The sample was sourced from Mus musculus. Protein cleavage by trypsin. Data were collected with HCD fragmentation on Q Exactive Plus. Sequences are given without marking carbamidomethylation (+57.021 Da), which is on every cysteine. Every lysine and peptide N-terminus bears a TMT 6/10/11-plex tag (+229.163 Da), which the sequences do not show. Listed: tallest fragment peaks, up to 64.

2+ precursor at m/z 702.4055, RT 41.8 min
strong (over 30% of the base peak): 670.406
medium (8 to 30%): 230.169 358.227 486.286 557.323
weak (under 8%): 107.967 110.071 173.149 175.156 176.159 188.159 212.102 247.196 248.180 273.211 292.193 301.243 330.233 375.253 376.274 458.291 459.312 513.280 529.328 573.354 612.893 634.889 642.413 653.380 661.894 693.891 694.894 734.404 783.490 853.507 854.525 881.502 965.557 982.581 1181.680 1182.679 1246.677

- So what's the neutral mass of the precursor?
  The m/z less the proton mass (1.00728), all multiplied by 2, is 1402.796 Da.

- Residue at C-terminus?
  Lysine, i.e. K.

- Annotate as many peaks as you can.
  {"b4": 670.406, "tag ion": 230.169, "b3": 557.323, "b1": 358.227, "b2": 486.286, "a1": 330.233, "y1": 376.274, "a3": 529.328, "y4": 734.404, "y5-64": 783.490, "a4": 642.413, "y2-64": 459.312, "y6-64": 854.525, "a2": 458.291, "y7-64": 982.581, "a6": 853.507, "b6": 881.502, "b4-17": 653.380, "y3-64": 573.354, "int(PN)": 212.102, "p-17(2+)": 693.891}

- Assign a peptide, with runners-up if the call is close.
  1. QQALPNM(+15.99)K (prob. 0.99)

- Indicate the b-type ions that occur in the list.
  b1, b2, b3, b4 and b6.

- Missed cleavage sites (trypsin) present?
  None were missed.

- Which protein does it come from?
  Rho GTPase-activating protein 15 (Arhgap15, Q811M1), residues 130 to 137.